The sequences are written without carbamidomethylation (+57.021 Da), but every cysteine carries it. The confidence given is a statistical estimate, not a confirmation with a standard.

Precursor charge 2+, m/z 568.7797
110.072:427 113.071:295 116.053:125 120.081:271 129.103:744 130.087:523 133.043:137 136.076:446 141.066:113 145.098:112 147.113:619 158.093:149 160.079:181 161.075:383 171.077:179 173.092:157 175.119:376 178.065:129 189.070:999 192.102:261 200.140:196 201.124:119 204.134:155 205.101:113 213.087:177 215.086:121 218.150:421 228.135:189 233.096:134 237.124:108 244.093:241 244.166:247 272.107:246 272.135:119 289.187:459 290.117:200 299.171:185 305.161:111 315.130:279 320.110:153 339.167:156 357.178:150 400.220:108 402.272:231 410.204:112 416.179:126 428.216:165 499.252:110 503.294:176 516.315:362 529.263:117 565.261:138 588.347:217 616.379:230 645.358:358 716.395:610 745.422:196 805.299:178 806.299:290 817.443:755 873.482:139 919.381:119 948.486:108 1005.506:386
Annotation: 129.103 (y1-H2O) | 130.087 (y1-NH3) | 145.098 (int(TA-CO)) | 147.113 (y1) | 161.075 (a2) | 173.092 (int(TA)) | 189.070 (b2) | 200.140 (y2-H2O) | 201.124 (y2-NH3) | 205.101 (int(MT-CO)) | 215.086 (int(MT-H2O)) | 218.150 (y2) | 228.135 (int(NL)) | 233.096 (int(MT)) | 244.093 (int(EN)) | 272.107 (int(GMT-H2O)) | 289.187 (y3) | 290.117 (int(GMT)) | 299.171 (int(NLA)) | 315.130 (int(AEN)) | 320.110 (b3) | 339.167 (int(ENL-H2O)) | 357.178 (int(ENL)) | 400.220 (y8-H2O++) | 402.272 (y4) | 416.179 (int(TAEN)) | 428.216 (int(AENL)) | 516.315 (y5) | 645.358 (y6) | 716.395 (y7) | 817.443 (y8) | 948.486 (y9) | 1005.506 (y10)
Peptide matches:
#1 MGMTAENLAAK: 0.99
Modified residues: none | Monoisotopic mass: 1135.5366 Da | Share of listed intensity explained: 63% | From protein: 3-ketoacyl-CoA thiolase, mitochondrial (Acaa2, Q8BWT1) | Position in protein: 161-171 | Precursor neutral mass: 1135.545 Da | Cleavage: one end was not made by the enzyme | Order taken from the database: none

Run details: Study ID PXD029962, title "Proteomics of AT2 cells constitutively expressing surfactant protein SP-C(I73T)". The sample derives from Mus musculus. Experimental condition: strain: C57BL/6J; material: isolated lung alveolar type 2 cells; genotype: Sftpc I73T knock-in with Emc3 deletion in AT2 cells (I73T/CreERT;Emc3 flox/flox). The digestion used trypsin. Which instrument and fragmentation? Q Exactive HF and HCD.